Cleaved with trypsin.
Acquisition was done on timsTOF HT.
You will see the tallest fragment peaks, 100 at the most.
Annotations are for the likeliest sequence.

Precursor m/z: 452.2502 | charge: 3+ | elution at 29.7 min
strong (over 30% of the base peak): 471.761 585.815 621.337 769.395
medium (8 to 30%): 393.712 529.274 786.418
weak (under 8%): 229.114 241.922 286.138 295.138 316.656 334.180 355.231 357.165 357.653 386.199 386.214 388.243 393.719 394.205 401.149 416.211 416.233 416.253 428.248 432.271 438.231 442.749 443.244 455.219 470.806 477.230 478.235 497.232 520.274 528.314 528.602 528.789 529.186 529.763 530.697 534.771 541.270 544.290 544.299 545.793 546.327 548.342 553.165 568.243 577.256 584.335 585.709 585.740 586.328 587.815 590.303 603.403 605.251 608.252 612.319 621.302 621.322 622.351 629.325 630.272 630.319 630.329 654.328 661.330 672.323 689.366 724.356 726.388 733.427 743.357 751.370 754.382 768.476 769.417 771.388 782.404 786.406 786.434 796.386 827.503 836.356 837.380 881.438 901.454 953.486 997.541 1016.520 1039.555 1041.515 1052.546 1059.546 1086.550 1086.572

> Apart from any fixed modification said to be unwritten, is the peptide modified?
No modification to report.

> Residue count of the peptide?
Peptide length = 12 residues.

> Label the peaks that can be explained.
  432.271 y3 +TRR
  689.366 y5 +QE
  786.418 y6 +P
  393.712 y6^2+
  443.244 y7^2+ +V
  471.761 y8^2+ +G
  529.274 y9^2+ +D
  585.815 y10^2+ +L
  621.337 y11^2+ +A
  544.290 y4-NH3
  769.395 y6-NH3
  520.274 y9-H2O^2+
  612.319 y11-H2O^2+
  286.138 int. LDG

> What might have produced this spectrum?
IALDGVPQETRR, probability 99%

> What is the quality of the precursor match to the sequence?
Theoretical m/z = 452.2528, thus error = -5.7 ppm.

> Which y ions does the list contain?
y3, y5, y6, y7, y8, y9, y10 and y11.

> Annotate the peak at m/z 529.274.
The peak at m/z 529.274 comes from y9^2+, that is, the last 9 residues (DGVPQETRR), charge 2+.

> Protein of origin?
Glutamyl-tRNA(Gln) amidotransferase subunit E (gatE, A0ABY6HRA0), residues 422 to 433.